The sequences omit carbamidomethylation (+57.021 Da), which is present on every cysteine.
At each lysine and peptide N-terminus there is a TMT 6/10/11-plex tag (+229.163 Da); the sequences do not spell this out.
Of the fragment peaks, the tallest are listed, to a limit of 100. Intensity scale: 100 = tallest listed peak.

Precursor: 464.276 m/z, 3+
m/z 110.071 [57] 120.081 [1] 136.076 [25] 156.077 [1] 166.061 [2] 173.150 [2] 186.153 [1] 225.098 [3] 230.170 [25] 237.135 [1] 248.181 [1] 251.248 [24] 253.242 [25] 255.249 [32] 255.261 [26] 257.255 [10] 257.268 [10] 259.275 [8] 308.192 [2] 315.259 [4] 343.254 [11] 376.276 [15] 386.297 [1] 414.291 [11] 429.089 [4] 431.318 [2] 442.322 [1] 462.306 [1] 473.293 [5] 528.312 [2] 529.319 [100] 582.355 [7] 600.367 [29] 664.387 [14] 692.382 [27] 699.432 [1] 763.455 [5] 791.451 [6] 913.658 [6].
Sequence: LADYVHSK (0.99)
PTMs: only the fixed ones | Share of listed intensity explained: 67% | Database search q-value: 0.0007 | From protein: Alpha-galactosidase (A0A3Q2CEZ1) | Protein positions: 109-116 | Species: Cyprinodon variegatus | Precursor neutral mass: 1389.806 Da | Order taken from the database: H6-S7
Peaks accounted for: 110.07 [imm H] | 136.08 [imm Y] | 225.10 [HS internal] | 230.17 [whole tag] | 237.14 [VH internal] | 315.26 [a1] | 343.25 [b1] | 376.28 [y1] | 386.30 [a2] | 414.29 [b2] | 529.32 [b3] | 582.36 [y3-H2O] | 600.37 [y3] | 664.39 [a4] | 692.38 [b4] | 699.43 [y4] | 763.46 [a5] | 791.45 [b5]

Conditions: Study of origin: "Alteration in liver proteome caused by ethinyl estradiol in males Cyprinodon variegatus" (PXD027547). The biological source of the sample is Cyprinodon variegatus. Sample conditions: run type: fraction series; material: liver; sex: male; TMT mix: 5 ethinyl estradiol 100 ng/L pools and 5 solvent control (DMSO) pools; time: 7 days exposure. Proteins were subjected to digestion with trypsin. Mass spectrometer used: LTQ Orbitrap Elite.